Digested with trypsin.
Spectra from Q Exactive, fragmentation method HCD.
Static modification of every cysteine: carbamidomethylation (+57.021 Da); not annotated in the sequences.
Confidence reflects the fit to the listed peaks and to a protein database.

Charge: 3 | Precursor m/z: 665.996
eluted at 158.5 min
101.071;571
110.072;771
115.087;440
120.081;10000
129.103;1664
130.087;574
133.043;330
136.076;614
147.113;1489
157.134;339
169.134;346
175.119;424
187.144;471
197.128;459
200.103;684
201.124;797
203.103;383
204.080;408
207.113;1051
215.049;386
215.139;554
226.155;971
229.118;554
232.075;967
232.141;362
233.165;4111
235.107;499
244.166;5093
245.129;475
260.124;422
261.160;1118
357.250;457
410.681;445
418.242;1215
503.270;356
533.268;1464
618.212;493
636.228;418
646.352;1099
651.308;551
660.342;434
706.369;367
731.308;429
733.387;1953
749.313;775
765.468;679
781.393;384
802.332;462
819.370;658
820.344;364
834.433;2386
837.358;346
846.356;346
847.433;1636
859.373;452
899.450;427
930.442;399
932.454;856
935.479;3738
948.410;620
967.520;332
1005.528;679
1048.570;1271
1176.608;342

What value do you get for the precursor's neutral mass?
The calculation (m/z − 1.00728) × 3 returns 1994.966 Da.

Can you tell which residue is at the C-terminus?
Arginine, R.

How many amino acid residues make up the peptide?
19 amino acid residues.

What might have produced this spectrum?
ACSDTTLAQITTSLDSVGR
Confidence: confident
Alternative assignments: nothing close

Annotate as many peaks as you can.
101.07 [imm. Q]; 133.04 [imm. C(cam)]; 175.12 [y1]; 204.08 [a2]; 232.08 [b2]; 232.14 [y2]; 418.24 [y4]; 533.27 [y5]; 618.21 [b6-H2O]; 636.23 [b6]; 646.35 [y6]; 731.31 [b7-H2O]; 733.39 [y7]; 749.31 [b7]; 802.33 [b8-H2O]; 820.34 [b8]; 834.43 [y8]; 935.48 [y9]; 948.41 [b9]; 1048.57 [y10]

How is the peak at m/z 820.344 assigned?
Assignment for m/z 820.344: b8, i.e. the first 8 residues (ACSDTTLA), charge 1+.